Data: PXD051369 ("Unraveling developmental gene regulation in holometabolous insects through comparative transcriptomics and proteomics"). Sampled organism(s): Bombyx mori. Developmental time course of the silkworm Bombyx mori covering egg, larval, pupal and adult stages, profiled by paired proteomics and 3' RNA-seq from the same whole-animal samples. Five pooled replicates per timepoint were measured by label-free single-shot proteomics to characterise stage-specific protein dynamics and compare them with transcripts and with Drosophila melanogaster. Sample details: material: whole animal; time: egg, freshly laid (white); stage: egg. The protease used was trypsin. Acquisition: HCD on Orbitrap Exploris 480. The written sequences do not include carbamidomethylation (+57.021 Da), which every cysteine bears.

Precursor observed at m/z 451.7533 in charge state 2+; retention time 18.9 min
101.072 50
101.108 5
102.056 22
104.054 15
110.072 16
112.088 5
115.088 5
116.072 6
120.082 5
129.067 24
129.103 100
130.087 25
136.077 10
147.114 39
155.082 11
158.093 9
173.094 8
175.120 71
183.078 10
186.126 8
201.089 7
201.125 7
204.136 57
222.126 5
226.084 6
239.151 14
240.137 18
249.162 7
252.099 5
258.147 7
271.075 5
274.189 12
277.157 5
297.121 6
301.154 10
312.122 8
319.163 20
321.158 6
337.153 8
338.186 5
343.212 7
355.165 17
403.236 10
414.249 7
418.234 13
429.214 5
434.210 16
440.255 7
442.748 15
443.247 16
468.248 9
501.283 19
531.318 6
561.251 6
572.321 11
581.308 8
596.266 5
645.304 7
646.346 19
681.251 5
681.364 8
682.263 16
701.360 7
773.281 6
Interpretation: QKDIVDGK
Confidence: 99%
Error: +5.7 ppm; Share of listed intensity explained: 50%; Bonds covered: 6 of 7; Observed mass: 901.492 Da
Ions assigned:
  147.114 y(1)
  204.136 y(2)
  319.163 y(3)
  418.234 y(4)
  531.318 y(5)
  646.346 y(6)
  129.103 y(1)-H2O
  130.087 y(1)-NH3
  186.126 y(2)-H2O
  301.154 y(3)-H2O
  239.151 b(2)-H2O
  240.137 b(2)-NH3
  355.165 b(3)-NH3
  468.248 b(4)-NH3
  681.364 b(6)-H2O
  101.072 a(1)
  442.748 precursor-H2O^2
  101.108 imm(K)
  443.247 precursor-H2O^2 M+1